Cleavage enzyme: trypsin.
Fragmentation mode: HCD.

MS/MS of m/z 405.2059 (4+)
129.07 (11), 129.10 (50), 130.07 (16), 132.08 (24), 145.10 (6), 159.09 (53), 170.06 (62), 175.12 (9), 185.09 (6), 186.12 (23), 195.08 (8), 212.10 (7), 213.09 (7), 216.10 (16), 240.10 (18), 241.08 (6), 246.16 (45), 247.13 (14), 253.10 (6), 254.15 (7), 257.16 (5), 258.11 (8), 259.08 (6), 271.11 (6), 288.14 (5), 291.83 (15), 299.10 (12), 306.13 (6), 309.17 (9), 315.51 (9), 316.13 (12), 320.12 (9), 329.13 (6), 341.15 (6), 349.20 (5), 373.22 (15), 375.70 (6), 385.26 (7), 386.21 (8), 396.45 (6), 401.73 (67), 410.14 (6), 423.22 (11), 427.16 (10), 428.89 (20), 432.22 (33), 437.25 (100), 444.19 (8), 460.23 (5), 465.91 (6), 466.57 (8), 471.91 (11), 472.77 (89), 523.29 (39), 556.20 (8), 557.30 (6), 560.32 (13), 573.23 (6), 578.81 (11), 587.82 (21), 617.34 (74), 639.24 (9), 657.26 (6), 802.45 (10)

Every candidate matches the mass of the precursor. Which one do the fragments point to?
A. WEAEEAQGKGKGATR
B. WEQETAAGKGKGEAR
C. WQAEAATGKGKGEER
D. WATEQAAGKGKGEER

(B)
Matched b and y ion counts: 2 for A, 19 for B, 1 for C and 1 for D.

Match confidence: confident
Identified fragments: 175.12 [y1] | 246.16 [y2] | 432.22 [y4] | 560.32 [y5] | 617.34 [y6] | 309.17 [y6(2+)] | 373.22 [y7(2+)] | 802.45 [y8] | 401.73 [y8(2+)] | 437.25 [y9(2+)] | 291.83 [y9(3+)] | 472.77 [y10(2+)] | 315.51 [y10(3+)] | 523.29 [y11(2+)] | 349.20 [y11(3+)] | 587.82 [y12(2+)] | 316.13 [b2] | 444.19 [b3] | 573.23 [b4] | 578.81 [y12-H2O(2+)] | 427.16 [b3-NH3] | 556.20 [b4-NH3] | 657.26 [b5-NH3] | 288.14 [a2] | 129.07 [int AG] | 186.12 [int GK] | 240.10 [int EQ-H2O] | 257.16 [int AGK] | 258.11 [int EQ] | 159.09 [imm. W]